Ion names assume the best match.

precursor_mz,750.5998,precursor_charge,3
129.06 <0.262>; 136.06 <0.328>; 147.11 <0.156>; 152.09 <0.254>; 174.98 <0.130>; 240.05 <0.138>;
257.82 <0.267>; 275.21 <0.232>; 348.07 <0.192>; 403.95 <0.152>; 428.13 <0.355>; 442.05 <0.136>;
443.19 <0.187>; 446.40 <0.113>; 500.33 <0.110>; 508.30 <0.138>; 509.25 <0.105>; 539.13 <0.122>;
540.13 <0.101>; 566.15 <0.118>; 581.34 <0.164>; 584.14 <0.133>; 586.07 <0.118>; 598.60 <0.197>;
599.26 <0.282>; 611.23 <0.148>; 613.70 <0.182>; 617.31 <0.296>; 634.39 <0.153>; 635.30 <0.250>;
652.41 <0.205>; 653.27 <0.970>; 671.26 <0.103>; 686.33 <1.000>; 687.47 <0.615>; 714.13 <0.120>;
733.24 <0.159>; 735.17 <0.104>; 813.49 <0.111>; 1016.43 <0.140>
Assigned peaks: none made
Top candidate: no confident match
Neutral mass: 2248.778 Da

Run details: Derived from Mus musculus. The instrument was Orbitrap Fusion Lumos. Expect fragment mass errors of up to 0.5 m/z.